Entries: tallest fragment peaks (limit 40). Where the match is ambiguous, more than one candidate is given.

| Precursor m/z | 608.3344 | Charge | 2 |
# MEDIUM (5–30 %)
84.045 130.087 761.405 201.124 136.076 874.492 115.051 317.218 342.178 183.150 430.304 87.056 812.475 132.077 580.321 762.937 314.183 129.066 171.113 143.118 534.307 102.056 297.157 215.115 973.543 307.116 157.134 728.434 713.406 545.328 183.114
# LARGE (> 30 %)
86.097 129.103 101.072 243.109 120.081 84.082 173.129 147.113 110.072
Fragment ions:
147.113	y1
317.218	y3
430.304	y4
545.328	y5
761.405	y7
874.492	y8
115.051	b2
243.109	b3
342.178	b4
129.103	y1-H2O
130.087	y1-NH3
87.056	a2
215.115	a3
314.183	a4
84.045	imm(E-H2O)
84.082	imm(K-NH3)
86.097	imm(L/I)
101.072	imm(Q)
102.056	imm(E)
Sequences that fit:
#1 GGQVISEDLGIK, 99%
Precursor error: +2.9 ppm
Intensity explained: 65%
Backbone bonds with an ion: 8 of 11
Taxon: Nitrospira moscoviensis
Observed mass: 1214.654 Da
Cleavage: one end was not made by the enzyme
Order taken from the database: S6-E7, G10-I11

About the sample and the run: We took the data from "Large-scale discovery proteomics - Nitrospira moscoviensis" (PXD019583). Biological source: Nitrospira moscoviensis. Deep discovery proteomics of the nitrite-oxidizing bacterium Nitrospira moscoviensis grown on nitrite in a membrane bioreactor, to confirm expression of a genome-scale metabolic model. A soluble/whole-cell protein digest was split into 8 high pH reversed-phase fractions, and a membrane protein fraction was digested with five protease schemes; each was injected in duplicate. Sample conditions: strain: M-1; genome: NZ_CP011801.1; material: cells; medium: NOB mineral salts medium with nitrite; setting: membrane bioreactor, steady state; extract: membrane protein fraction (DDM solubilised). The protease here was trypsin. Tandem mass spectra were obtained on Q Exactive.